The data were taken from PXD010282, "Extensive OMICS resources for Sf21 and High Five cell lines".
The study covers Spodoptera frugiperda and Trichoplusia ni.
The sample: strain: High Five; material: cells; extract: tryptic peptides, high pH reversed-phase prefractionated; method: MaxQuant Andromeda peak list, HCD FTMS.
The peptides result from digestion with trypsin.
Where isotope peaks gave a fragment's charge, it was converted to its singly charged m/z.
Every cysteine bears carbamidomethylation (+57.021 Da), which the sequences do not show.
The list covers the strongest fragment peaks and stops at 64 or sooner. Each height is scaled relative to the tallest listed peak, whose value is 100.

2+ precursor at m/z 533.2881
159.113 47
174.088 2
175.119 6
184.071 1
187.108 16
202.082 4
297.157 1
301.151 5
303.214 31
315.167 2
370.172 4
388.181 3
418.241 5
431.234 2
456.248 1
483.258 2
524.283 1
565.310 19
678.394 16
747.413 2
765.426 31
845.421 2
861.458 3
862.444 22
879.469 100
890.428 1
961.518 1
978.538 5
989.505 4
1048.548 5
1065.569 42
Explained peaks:
175.119 y1 +R
303.214 y2 +K
418.241 y3 +D
565.310 y4 +F
678.394 y5 +L
765.426 y6 +S
879.469 y7 +N
978.538 y8 +V
187.108 b2 +SV
301.151 b3 +N
388.181 b4 +S
747.413 y6-H2O
861.458 y7-H2O
862.444 y7-NH3
431.234 y7-H2O^2
961.518 y8-NH3
370.172 b4-H2O
483.258 b5-H2O
159.113 a2
524.283 prec-H2O^2
1065.569 prec
174.088 int(NS-CO)
184.071 int(NS-H2O)
202.082 int(NS)
297.157 int(NSL-H2O)
315.167 int(NSL)
Interpretation: SVNSLFDKR
Chance of being right: 99%
Modifications: none
Formula: C46H76N14O15
Explained intensity: 97%
Backbone bonds with an ion: 8 of 8
Protein match: Tetraspanin (LOC113506671, A0A7E5WXS0)
Location: 116-124
Taxon: Trichoplusia ni
Measured neutral mass: 1064.562 Da
Stretches of unproven order: none